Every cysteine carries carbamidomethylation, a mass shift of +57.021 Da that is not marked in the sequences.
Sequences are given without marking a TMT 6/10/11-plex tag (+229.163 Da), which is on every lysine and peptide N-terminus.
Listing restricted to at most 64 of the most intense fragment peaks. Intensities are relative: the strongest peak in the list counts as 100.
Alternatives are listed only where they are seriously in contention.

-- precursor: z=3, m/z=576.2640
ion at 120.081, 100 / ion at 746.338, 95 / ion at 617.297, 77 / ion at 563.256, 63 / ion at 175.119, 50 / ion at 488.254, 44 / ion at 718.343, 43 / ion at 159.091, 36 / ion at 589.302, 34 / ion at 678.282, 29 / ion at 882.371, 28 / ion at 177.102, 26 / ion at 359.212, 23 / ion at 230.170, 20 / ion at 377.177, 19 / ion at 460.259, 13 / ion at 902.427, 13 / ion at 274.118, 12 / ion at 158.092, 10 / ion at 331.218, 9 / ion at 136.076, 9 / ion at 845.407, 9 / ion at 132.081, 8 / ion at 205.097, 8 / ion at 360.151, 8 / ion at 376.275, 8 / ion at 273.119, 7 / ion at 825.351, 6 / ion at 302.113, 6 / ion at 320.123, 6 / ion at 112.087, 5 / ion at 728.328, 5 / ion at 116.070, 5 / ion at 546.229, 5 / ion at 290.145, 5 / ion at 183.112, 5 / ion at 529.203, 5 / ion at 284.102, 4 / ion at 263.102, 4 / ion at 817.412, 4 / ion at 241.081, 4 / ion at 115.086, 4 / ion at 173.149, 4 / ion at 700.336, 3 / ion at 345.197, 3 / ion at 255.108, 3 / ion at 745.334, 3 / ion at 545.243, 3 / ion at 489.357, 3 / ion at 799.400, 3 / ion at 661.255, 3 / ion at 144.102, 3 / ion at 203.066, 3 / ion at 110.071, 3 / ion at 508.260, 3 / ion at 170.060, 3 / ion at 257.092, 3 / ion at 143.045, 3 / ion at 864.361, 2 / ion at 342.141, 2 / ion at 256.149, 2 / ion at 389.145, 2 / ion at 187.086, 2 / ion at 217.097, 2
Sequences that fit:
1. EEEEVGFDWSDR - 99%
Elemental formula: C72[13C]4H108N17[15N]O28; Theoretical neutral mass: 1725.7685 Da; Precursor mass error: +1.0 ppm; Explained intensity: 89%; Bonds covered: 11 of 11; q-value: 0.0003; Precursor neutral mass: 1725.770 Da
Annotated peaks: 112.087 = immonium R-NH3; 120.081 = immonium F; 158.092 = y1-NH3+; 159.091 = immonium W; 175.119 = y1+; 177.102 = int. GF-CO; 203.066 = int. SD; 205.097 = int. GF; 230.170 = cleaved tag; 263.102 = int. FD; 273.119 = y2-NH3+; 274.118 = int. WS; 290.145 = y2+; 302.113 = int. DW; 320.123 = int. GFD; 331.218 = a1+; 359.212 = b1+; 360.151 = y3-NH3+; 377.177 = y3+; 389.145 = int. DWS; 460.259 = a2+; 488.254 = b2+; 545.243 = y4-H2O+; 546.229 = y4-NH3+; 563.256 = y4+; 589.302 = a3+; 617.297 = b3+; 661.255 = y5-NH3+; 678.282 = y5+; 718.343 = a4+; 728.328 = b4-H2O+; 746.338 = b4+; 817.412 = a5+; 825.351 = y6+; 845.407 = b5+; 864.361 = y7-H2O+; 882.371 = y7+; 902.427 = b6+

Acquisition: The sample comes from Homo sapiens. Digestion enzyme: trypsin. The peptides were measured on Q Exactive.